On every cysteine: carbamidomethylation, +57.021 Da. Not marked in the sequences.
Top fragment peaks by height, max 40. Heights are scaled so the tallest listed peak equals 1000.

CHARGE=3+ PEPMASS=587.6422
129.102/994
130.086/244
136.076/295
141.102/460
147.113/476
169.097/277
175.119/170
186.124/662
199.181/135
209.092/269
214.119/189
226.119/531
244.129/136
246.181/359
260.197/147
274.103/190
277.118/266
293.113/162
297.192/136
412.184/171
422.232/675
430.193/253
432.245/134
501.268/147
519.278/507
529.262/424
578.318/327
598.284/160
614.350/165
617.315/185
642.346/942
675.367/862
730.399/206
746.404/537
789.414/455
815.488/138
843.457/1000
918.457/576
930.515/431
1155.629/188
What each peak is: 129.102 (y1-H2O); 130.086 (y1-NH3); 147.113 (y1); 169.097 (b2-NH3); 186.124 (b2); 226.119 (internal PAG); 244.129 (internal GVS); 246.181 (y2); 274.103 (internal SGE); 277.118 (internal FE); 412.184 (b4-H2O); 422.232 (y9^2); 430.193 (b4); 432.245 (y4); 501.268 (y5-H2O); 519.278 (y5); 529.262 (b5); 614.350 (a6); 642.346 (b6); 675.367 (y7); 746.404 (y8); 789.414 (b7); 843.457 (y9); 918.457 (b8)
Plausible peptides:
1) KGEN[Deamidated]VIFEPAGVSGEVK (0.95)
PTMs: deamidation on N4 | Elemental formula: C78H125N19O27 | Calculated monoisotopic mass: 1759.8992 Da | Share of listed intensity explained: 75% | Bonds covered: 12 of 16 | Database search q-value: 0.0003 | Species: Methanothermobacter thermautotrophicus

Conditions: Experimental condition: organism: SEM1b microbial consortium (Ruminiclostridium thermocellum, Coprothermobacter proteolyticus, Methanothermobacter thermautotrophicus and others); material: cells from culture; medium: spruce cellulose medium; time: 23 h. Enzyme used for proteolysis: trypsin. Spectra were acquired by HCD fragmentation; the instrument was Q Exactive.